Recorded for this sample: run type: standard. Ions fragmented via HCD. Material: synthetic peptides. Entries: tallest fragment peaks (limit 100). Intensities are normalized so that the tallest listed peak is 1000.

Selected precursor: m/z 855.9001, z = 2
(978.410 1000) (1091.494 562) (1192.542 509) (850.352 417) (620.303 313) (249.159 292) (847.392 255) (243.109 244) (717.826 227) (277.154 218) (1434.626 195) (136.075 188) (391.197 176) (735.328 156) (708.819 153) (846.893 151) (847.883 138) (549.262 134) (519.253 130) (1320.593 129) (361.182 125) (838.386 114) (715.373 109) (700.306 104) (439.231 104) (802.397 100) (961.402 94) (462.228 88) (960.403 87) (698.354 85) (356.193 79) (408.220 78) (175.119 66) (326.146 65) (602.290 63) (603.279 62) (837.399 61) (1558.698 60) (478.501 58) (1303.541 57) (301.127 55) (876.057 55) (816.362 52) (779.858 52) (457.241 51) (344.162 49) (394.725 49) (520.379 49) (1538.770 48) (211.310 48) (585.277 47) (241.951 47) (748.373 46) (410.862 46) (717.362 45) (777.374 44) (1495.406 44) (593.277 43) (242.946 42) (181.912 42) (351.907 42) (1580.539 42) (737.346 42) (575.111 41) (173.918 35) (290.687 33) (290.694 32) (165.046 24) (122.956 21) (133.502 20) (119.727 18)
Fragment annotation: y1 175.119, y3 361.182, y4 462.228, y5 549.262, y7 735.328, y8 850.352, y9 978.410, y11 1192.542, y12 1320.593, y13^2 717.826, b2 277.154, b3 391.197, b4 519.253, b5 620.303, b9 1091.494, y9-H2O 960.403, y13-H2O^2 708.819, b5-H2O 602.290, b5-NH3 603.279, b6-H2O 715.373, a2 249.159, parent-H2O^2 846.893, parent-NH3^2 847.392, int(NQ) 243.109, int(LNQ) 356.193, int(LNQT) 457.241, imm Y 136.075, y9-H2O 13C 961.402
First choice: YLNQTIQDDASTGER
Confidence: 99%
Calculated mass: 1709.7857 Da; Precursor error: -0.0 ppm; Share of listed intensity explained: 71%; Residues whose order the peaks leave open: Y1-L2, G13-E14